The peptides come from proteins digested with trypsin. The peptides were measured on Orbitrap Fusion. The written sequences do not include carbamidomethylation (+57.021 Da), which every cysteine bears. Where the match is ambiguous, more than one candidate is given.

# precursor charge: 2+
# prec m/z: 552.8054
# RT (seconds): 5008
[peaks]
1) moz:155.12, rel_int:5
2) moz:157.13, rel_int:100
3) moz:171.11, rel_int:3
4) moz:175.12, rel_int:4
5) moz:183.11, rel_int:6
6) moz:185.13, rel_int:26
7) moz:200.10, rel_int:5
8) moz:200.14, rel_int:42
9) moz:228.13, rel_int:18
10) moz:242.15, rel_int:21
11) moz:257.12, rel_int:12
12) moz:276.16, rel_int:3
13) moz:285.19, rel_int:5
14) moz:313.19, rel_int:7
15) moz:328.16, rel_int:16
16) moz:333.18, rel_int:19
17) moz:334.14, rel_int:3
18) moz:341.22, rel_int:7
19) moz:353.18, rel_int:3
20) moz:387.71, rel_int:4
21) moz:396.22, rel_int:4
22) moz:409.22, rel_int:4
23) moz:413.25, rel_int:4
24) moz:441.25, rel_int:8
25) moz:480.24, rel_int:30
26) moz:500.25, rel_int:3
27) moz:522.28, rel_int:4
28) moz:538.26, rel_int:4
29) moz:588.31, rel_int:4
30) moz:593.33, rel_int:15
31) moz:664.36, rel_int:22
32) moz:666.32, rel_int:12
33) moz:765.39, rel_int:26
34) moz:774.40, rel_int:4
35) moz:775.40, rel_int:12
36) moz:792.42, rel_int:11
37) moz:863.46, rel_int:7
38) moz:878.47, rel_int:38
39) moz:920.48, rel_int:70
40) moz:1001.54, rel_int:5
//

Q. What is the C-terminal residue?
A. Lysine (K).

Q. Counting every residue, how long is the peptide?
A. 11 residues in total.

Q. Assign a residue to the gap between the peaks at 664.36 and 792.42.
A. For a gap of 128.06, the match is glutamine (Q), with residue mass 128.06.

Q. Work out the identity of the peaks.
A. y2+ +EK at 276.16; y3+ +G at 333.18; y4+ +F at 480.24; y5+ +L at 593.33; y6+ +A at 664.36; y7+ +Q at 792.42; y8+ +A at 863.46; y9+ +G at 920.48; b2+ +AI at 185.13; b3+ +G at 242.15; b4+ +A at 313.19; b5+ +Q at 441.25; y7-NH3+ at 775.40; y7-H2O++ at 387.71; a2+ at 157.13; a4+ at 285.19; a5+ at 413.25; int IG at 171.11; int AQ at 200.10; int GAQ at 257.12; int GAQA at 328.16; int FGE at 334.14

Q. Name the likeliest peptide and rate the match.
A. AIGAQALFGEK
Reliability: firm, 99%
Probably mixed in: NIIVQEFSR, charge 2, m/z 553.30; its peaks: y1+ at 175.12; b2+ at 228.13; b3+ at 341.22; y3+ at 409.22; y4+ at 538.26; y5+ at 666.32; y6+ at 765.39; y7+ at 878.47